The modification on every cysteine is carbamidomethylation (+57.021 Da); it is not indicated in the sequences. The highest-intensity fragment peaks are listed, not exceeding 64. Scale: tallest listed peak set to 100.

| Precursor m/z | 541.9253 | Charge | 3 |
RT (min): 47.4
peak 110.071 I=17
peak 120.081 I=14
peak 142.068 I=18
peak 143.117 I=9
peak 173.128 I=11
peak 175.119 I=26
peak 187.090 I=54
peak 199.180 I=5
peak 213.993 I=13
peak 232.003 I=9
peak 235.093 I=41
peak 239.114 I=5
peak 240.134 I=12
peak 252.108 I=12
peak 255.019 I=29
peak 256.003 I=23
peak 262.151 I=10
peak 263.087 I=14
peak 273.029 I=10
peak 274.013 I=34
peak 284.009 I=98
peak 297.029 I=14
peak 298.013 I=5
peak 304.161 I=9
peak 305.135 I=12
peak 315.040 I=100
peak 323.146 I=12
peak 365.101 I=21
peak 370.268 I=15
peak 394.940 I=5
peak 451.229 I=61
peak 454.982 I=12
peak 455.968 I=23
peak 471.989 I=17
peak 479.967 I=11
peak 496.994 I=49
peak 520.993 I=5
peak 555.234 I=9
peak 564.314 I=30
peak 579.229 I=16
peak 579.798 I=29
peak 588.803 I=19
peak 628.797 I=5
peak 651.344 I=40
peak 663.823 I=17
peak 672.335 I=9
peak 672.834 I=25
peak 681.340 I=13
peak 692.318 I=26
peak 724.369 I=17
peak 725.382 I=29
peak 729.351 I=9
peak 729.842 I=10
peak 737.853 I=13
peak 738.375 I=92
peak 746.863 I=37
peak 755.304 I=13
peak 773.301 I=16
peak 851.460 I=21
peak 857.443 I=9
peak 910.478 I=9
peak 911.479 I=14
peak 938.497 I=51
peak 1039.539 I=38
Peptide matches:
1) MMANHTSISSLFER (0.99)
PTMs: none | Monoisotopic mass: 1622.7545 Da | Matched intensity: 44% | Organism: Homo sapiens | Neutral mass: 1622.754 Da | Order not shown by the fragments: A3-N4
Labelled peaks:
m/z 175.119: y1
m/z 304.161: y2
m/z 451.229: y3
m/z 564.314: y4
m/z 651.344: y5
m/z 738.375: y6
m/z 851.460: y7
m/z 938.497: y8
m/z 1039.539: y9
m/z 588.803: y10^2
m/z 681.340: y12^2
m/z 746.863: y13^2
m/z 263.087: b2
m/z 773.301: b7
m/z 579.798: y10-H2O^2
m/z 672.335: y12-H2O^2
m/z 672.834: y12-NH3^2
m/z 737.853: y13-H2O^2
m/z 235.093: a2
m/z 239.114: internal-HT
m/z 252.108: internal-NH
m/z 323.146: internal-ANH
m/z 110.071: immonium H
m/z 120.081: immonium F

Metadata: Material from Homo sapiens was analysed. For these spectra the fragmentation method was HCD.